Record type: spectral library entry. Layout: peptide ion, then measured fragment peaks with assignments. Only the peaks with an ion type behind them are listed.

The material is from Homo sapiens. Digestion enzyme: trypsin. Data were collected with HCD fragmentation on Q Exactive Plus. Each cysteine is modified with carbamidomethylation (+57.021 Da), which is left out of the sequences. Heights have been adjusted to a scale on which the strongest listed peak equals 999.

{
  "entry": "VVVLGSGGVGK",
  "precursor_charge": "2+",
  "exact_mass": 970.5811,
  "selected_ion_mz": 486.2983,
  "peaks": [[171.149, 999, "a2"], [199.144, 789, "b2"], [561.299, 669, "y7"], [773.451, 481, "y9"], [674.385, 401, "y8"], [185.165, 338, "VL-28 internal"], [129.102, 331, "y1-18"], [204.135, 203, "y2"], [298.212, 200, "b3"], [147.113, 194, "y1"], [213.160, 144, "VL internal"], [417.246, 117, "y5"], [258.145, 100, "LGS internal"], [130.086, 91, "y1-17"], [360.224, 78, "y4"], [504.278, 77, "y6"], [303.204, 71, "y3"], [186.124, 65, "y2-18"]]
}
Estimated confidence: very high, 99%

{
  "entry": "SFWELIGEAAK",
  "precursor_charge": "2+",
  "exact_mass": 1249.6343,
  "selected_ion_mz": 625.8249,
  "peaks": [[207.113, 999, "a2"], [159.092, 948, "immonium W"], [120.081, 928, "immonium F"], [701.414, 477, "y7"], [129.102, 437, "y1-18"], [475.249, 390, "y5"], [1016.531, 356, "y9"], [316.128, 329, "WE internal"], [588.336, 184, "y6"], [830.460, 138, "y8"], [147.112, 135, "y1"], [235.108, 126, "b2"], [201.123, 111, "y2-17"], [102.056, 107, "immonium E"], [215.139, 103, "EL-28 internal"], [429.212, 98, "WEL internal"], [143.117, 95, "IG-28 internal"], [243.133, 91, "EL internal"], [171.112, 77, "IG internal"]]
}
Estimated confidence: very high, 99%

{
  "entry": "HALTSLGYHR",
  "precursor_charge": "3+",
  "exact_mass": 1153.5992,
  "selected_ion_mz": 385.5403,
  "peaks": [[532.263, 999, "y4"], [110.072, 873, "immonium H"], [175.119, 582, "y1"], [209.103, 512, "b2"], [136.076, 440, "immonium Y"], [143.118, 336, "LG-28 internal"], [312.178, 321, "y2"], [492.255, 286, "b5-18"], [475.241, 248, "y3"], [405.226, 238, "b4-18"], [510.266, 223, "b5"], [304.177, 201, "b3-18"], [156.592, 143, "y2^2+"], [322.187, 143, "b3"], [181.108, 122, "a2"], [732.373, 118, "y6"], [645.343, 116, "y5"], [157.134, 114, "AL-28 internal"], [266.635, 110, "y4^2+"], [238.123, 108, "y3^2+"], [295.151, 86, "y2-17"], [171.112, 84, "LG internal"], [515.235, 75, "y4-17"], [185.128, 44, "AL internal"], [833.428, 41, "y7"], [358.150, 39, "GYH internal"], [323.180, 36, "y5^2+"], [158.092, 33, "y1-17"], [423.234, 29, "b4"]]
}
Estimated confidence: very high, 99%